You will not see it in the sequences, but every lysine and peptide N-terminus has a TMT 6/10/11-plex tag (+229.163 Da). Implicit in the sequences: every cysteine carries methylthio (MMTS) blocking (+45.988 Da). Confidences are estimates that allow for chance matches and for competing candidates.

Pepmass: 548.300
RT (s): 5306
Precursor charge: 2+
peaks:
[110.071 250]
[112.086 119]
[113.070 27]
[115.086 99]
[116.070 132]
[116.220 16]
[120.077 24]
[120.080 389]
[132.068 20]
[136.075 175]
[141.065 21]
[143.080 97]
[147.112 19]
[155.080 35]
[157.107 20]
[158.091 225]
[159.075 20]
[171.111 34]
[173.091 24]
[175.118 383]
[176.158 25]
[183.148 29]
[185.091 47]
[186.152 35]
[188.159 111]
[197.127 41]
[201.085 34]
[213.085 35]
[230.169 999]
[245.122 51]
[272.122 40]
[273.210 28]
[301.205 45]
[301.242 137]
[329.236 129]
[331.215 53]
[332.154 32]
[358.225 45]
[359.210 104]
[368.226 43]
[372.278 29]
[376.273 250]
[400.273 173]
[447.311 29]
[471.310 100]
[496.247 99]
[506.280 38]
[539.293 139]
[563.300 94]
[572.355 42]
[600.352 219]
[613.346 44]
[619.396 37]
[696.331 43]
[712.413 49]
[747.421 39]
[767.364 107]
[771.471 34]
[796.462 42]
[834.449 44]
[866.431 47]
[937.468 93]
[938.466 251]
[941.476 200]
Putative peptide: VAAEFSSR 99%
PTMs: only the fixed ones
Formula: C45[13C]4H79N12[15N]O15
Backbone bonds with an ion: 7 of 7
Measured neutral mass: 1094.585 Da
Stretches of unproven order: none
Explained peaks: 112.086 imm R-NH3; 120.080 imm F; 157.107 y1-H2O; 158.091 y1-NH3; 175.118 y1; 230.169 intact tag; 245.122 y2-NH3; 272.122 AAE internal; 301.242 a1; 329.236 b1; 332.154 y3-NH3; 372.278 a2; 400.273 b2; 471.310 b3; 496.247 y4; 539.293 precursor-H2O++; 572.355 a4; 600.352 b4; 696.331 y6; 747.421 b5; 767.364 y7; 834.449 b6

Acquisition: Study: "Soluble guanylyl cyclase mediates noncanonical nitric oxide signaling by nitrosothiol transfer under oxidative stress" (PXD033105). Species listed for the study: Mus musculus and Rattus norvegicus. Proteolysis: trypsin. Tandem mass spectra were obtained on Q Exactive HF.